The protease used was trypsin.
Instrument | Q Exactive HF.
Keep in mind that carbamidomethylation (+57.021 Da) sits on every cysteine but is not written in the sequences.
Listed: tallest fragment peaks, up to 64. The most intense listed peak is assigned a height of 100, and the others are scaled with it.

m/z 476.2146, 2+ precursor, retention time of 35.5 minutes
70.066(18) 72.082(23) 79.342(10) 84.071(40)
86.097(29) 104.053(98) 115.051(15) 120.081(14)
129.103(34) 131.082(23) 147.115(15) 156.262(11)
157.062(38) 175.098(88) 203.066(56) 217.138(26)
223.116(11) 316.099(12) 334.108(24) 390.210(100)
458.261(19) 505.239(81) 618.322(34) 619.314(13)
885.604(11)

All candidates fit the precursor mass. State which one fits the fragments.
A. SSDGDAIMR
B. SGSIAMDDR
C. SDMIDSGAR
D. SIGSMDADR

C (SDMIDSGAR). Matches among the b and y ions: 0 for A, 0 for B, 5 for C and 0 for D.

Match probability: 99%
Interpreted peaks:
| m/z | ion |
|---|---|
| 86.10 | immonium L/I |
| 104.05 | immonium M |
| 203.07 | b2 |
| 316.10 | b3-H2O |
| 334.11 | b3 |
| 390.21 | y4 |
| 505.24 | y5 |
| 618.32 | y6 |